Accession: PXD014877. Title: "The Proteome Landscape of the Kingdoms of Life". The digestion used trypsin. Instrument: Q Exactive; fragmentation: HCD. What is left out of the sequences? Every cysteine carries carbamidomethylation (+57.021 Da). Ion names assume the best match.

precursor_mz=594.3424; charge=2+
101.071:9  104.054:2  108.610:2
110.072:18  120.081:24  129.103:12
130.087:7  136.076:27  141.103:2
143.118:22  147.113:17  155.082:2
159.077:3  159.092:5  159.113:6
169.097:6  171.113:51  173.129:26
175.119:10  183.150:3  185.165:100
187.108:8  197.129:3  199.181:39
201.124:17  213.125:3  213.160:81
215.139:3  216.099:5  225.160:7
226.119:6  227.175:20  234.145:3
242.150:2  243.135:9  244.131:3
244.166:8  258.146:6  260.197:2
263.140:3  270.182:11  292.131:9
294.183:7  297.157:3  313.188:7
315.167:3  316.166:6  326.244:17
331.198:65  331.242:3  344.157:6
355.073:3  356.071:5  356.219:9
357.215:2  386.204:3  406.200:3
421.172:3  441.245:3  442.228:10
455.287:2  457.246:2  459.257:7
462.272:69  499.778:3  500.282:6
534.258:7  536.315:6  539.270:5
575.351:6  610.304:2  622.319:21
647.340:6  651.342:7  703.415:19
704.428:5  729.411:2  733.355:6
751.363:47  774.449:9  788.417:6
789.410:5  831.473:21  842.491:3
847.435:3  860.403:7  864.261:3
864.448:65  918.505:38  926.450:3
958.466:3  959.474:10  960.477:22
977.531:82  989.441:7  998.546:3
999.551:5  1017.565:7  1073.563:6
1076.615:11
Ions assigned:
ion	m/z
y1 +K	147.113
y2 +F	294.183
y4 +PA	462.272
y5 +I	575.351
y7 +GA	703.415
y8 +A	774.449
y9 +G	831.473
y10 +S	918.505
y11 +V	1017.565
b2 +VA	171.113
b3 +V	270.182
b4 +S	357.215
y1-H2O	129.103
y1-NH3	130.087
y11-H2O++	500.282
a2	143.118
SGA internal	216.099
VSG-H2O internal	226.119
GAI internal	242.150
VSG internal	244.131
AVS internal	258.146
AGAI internal	313.188
AVSG internal	315.167
PAF internal	316.166
immonium F	120.081
Best hit: VAVSGAGAIPAFK (prob. 0.99)
Modifications: none
Monoisotopic mass: 1186.6710 Da
Error: -0.6 ppm
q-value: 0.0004
Protein match: Glutathione peroxidase (GPX7, A0A8V1A541)
Organism: Gallus gallus
Residues the ladder does not order: V1-A2, G7-A8, P10-A11